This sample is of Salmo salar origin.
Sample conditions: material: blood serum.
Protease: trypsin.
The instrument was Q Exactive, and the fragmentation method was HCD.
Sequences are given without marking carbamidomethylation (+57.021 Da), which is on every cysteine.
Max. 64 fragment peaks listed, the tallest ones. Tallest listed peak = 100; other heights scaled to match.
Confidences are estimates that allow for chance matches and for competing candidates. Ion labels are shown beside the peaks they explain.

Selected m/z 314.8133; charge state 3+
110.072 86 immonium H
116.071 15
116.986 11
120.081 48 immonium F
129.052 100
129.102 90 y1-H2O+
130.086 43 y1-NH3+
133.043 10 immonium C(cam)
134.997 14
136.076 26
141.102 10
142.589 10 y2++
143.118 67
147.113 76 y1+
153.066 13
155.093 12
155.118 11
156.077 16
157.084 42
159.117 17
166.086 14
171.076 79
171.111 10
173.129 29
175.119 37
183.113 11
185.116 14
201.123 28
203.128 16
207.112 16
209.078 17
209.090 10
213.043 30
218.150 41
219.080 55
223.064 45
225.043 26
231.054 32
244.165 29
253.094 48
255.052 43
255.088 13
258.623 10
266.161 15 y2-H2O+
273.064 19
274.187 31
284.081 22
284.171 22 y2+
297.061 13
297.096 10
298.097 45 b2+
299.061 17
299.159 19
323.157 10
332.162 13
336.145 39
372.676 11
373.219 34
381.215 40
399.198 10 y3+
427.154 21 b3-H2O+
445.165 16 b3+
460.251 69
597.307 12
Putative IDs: {"HCFVDHK": "probable, 95%"}
Molecular formula: C41H59N13O11S
Neutral mass: 941.418 Da
Termini: one end was not made by the enzyme
Residues whose order the peaks leave open: H1-C2